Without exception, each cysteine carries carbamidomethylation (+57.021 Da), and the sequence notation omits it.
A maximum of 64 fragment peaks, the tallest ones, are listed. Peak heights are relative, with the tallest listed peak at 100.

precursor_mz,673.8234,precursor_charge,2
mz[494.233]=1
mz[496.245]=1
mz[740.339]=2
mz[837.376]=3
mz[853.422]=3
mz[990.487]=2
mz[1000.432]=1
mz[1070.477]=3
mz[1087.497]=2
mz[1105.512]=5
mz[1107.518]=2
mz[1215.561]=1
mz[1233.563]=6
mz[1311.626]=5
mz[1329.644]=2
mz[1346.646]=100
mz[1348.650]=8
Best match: IQDHLDDYSLK, probability 0.99
Chemical formula: C59H91N15O21; Precursor error: -14.2 ppm; Share of listed intensity explained: 86%; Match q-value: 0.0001; Species: Periconia digitata; Measured neutral mass: 1345.632 Da; Residues the ladder does not order: S9-K11
Fragment assignments: 740.339 is y6 | 853.422 is y7 +L | 990.487 is y8 +H | 1105.512 is y9 +D | 1233.563 is y10 +Q | 494.233 is b4 | 837.376 is b7 +LDD | 1000.432 is b8 +Y | 1087.497 is y9-H2O | 1215.561 is y10-H2O | 1346.646 is precursor

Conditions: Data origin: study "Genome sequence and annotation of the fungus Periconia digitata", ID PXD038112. The sample analysed here came from Periconia digitata. Sample details: strain: Y3 (CNCM I-4278); material: mycelium. Protein digestion was performed with trypsin. The experiment used timsTOF Pro as its mass spectrometer.